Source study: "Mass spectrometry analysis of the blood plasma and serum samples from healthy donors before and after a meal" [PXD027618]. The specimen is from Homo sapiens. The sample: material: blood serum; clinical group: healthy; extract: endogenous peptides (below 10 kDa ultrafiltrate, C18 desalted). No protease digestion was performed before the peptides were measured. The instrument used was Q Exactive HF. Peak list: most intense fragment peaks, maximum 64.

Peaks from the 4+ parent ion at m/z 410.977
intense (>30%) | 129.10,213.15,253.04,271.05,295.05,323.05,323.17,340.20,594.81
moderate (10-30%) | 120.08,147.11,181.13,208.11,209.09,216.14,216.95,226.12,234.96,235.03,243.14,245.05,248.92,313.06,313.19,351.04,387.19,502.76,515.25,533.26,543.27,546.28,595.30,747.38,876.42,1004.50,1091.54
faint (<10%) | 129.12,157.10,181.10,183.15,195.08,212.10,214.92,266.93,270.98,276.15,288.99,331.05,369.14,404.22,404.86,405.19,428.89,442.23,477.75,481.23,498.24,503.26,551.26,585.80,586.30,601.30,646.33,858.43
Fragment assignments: [(147.11, "y1 +K"), (276.15, "y2 +E"), (404.22, "y3 +Q"), (533.26, "y4 +E"), (747.38, "y6 +TI"), (876.42, "y7 +E"), (502.76, "y8^2 +K"), (1091.54, "y9 +S"), (546.28, "y9^2"), (594.81, "y10^2 +P"), (243.14, "b2 +KN"), (340.20, "b3 +P"), (129.10, "y1-H2O"), (387.19, "y3-NH3"), (515.25, "y4-H2O"), (858.43, "y7-H2O"), (585.80, "y10-H2O^2"), (586.30, "y10-NH3^2"), (226.12, "b2-NH3"), (323.17, "b3-NH3")]
Sequence: KNPLPSKETIEQEK, firm
PTMs: none
Explained intensity: 39%
Cleavages seen: 11 of 13
From protein: Thymosin beta-4 (TMSB4X, P62328)
Protein's organism: Homo sapiens